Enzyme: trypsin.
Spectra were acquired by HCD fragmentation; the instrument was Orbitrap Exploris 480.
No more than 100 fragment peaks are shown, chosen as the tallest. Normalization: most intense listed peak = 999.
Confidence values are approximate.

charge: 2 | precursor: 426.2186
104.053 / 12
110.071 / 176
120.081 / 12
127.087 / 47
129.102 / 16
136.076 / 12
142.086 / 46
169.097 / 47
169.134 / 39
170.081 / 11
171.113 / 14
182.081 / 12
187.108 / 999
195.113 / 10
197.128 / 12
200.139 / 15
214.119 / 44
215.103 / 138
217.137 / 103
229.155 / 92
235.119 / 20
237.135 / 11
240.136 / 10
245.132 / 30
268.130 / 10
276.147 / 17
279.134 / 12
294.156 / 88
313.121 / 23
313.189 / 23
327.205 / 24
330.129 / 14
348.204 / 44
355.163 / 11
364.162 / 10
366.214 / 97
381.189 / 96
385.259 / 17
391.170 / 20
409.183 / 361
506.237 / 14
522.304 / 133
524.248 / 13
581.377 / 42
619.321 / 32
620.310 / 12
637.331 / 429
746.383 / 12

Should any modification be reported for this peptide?
No, none.

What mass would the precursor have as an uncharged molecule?
850.423 Da, found by subtracting 1.00728 from the m/z and multiplying the difference by 2.

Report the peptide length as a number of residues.
The peptide has 8 residues.

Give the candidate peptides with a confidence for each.
DVDGVHPI
Confidence: fairly high

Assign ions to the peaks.
a2 at 187.108, y6 at 637.331, internal DGVH at 409.183, immonium H at 110.071, b2 at 215.103, y5 at 522.304, y3 at 366.214, y2 at 229.155, internal GVH at 294.156, y3-H2O at 348.204, y6-H2O at 619.321, internal HP at 235.119, b3 at 330.129, internal VH at 237.135

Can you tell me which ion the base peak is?
m/z 187.108 is labelled a2, which refers to the first 2 residues (DV), charge 1+, minus CO.

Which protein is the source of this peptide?
Bifunctional protein FolD (folD, A0A1M5AH34, Desulfofundulus australicus), residues 118 to 125 (other genes whose proteins hold it: 1).